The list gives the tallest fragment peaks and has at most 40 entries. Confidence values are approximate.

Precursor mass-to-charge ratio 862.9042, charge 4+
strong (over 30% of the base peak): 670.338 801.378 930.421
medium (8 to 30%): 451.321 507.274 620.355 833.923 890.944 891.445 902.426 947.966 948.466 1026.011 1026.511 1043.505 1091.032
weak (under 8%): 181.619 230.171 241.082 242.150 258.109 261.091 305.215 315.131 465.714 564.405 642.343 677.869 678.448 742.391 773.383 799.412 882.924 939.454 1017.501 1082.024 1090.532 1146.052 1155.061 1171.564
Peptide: [+304.2071]-SDYMEIQEGVNNS[+79.9663]NEDFREENLK[+304.2071]
Estimated confidence: secure, 99%
Mods: a TMTpro tag on the N-terminus, phosphorylation on S13 and a TMTpro tag on K23; Formula: C130[13C]14H225N34[15N]4O55PS; Monoisotopic mass: 3447.5787 Da; Backbone bonds with an ion: 13 of 22; Species: Mus musculus; Residues whose order the peaks leave open: S1-D2, E8-S13, F17-E20
Explained peaks:
ion	m/z
b5	930.421
b3	670.338
b4	801.378
b2	507.274
b6	1043.505
y7(2+)	620.355
y13-H3PO4(2+) 13C	948.466
y1	451.321
y15-H3PO4(2+) 13C	1026.511
y13-H3PO4(2+)	947.966
y12-H3PO4(2+) 13C	891.445
y15-H3PO4(2+)	1026.011
a5	902.426
y16-H3PO4(2+) 13C	1091.032
y11-H3PO4(2+)	833.923
y12-H3PO4(2+)	890.944
y10(2+)	799.412
int(QE)	258.109
int(IQ)	242.150
y16-H3PO4(2+)	1090.532
y8(2+)	677.869
y3	678.448
a4	773.383
b7	1171.564
y2	564.405
a3	642.343
int(ME)	261.091
tag ion	305.215
int(QEG)	315.131
y9(2+)	742.391

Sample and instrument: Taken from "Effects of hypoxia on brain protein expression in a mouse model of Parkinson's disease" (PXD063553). Sample species: Mus musculus. Conditions of this sample: strain: C57BL/6J; material: substantia nigra; extract: phosphopeptide enrichment (Fe-NTA); method: TMTpro multiplex, Orbitrap LC-MS/MS; mixed conditions: alpha-synuclein monomer or preformed fibril injection, normoxia (21% oxygen) or hypoxia (11% oxygen). Proteolysis: trypsin. The peptide ions were fragmented by HCD.